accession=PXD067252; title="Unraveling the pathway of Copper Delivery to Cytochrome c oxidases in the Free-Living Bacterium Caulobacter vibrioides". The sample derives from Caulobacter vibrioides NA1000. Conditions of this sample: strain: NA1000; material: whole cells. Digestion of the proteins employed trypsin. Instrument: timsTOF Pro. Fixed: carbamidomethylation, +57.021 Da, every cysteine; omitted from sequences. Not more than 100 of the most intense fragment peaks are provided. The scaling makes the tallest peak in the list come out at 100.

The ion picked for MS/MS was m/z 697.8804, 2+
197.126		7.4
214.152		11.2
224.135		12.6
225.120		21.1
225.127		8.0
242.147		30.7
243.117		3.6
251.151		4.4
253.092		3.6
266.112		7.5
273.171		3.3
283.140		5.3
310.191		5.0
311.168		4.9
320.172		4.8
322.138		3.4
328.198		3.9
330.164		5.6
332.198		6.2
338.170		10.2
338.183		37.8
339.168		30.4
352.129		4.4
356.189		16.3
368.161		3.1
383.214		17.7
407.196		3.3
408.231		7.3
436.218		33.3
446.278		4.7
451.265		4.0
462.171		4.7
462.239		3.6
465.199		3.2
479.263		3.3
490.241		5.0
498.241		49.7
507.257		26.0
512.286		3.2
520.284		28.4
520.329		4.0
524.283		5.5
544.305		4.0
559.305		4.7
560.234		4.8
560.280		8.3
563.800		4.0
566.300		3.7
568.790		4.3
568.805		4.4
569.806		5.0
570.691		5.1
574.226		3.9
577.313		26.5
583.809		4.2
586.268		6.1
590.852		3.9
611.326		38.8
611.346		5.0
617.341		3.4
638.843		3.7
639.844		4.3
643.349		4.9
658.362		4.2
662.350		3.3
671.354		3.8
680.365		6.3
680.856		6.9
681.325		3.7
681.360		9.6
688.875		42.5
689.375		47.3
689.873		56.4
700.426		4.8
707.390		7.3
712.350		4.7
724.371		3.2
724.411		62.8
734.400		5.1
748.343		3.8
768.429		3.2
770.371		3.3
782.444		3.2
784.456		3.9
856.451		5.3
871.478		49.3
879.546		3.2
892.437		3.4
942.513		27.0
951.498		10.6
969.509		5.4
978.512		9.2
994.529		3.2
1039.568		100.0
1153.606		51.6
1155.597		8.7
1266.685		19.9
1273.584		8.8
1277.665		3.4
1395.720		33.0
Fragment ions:
383.214 y3+ +HAR
498.241 y4+ +D
611.326 y5+ +L
724.411 y6+ +L
871.478 y7+ +F
942.513 y8+ +A
1039.568 y9+ +P
520.284 y9++
1153.606 y10+ +N
577.313 y10++
1266.685 y11+ +I
242.147 b2+ +QI
356.189 b3+ +N
524.283 b5+ +PA
671.354 b6+ +F
707.390 y6-NH3+
568.790 y10-NH3++
224.135 b2-H2O+
225.120 b2-NH3+
338.183 b3-H2O+
339.168 b3-NH3+
436.218 b4-NH3+
507.257 b5-NH3+
994.529 b9-H2O+
566.300 b10-H2O++
214.152 a2+
328.198 a3+
688.875 precursor-H2O++
689.375 precursor-NH3++
253.092 internal DH
283.140 internal NPA
332.198 internal AFL
479.263 internal LLDH
689.873 precursor-NH3++ 13C
Top hit: QINPAFLLDHAR (99%)
Modified residues: none
Precursor mass error: -0.3 ppm
Matched intensity: 71%
Backbone bonds with an ion: 9 of 11
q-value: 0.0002
Protein: N-succinylarginine dihydrolase 1 (astB1, Q9AAL4)
Protein positions: 369-380
Organism: Caulobacter vibrioides
Residues whose order the peaks leave open: H10-R12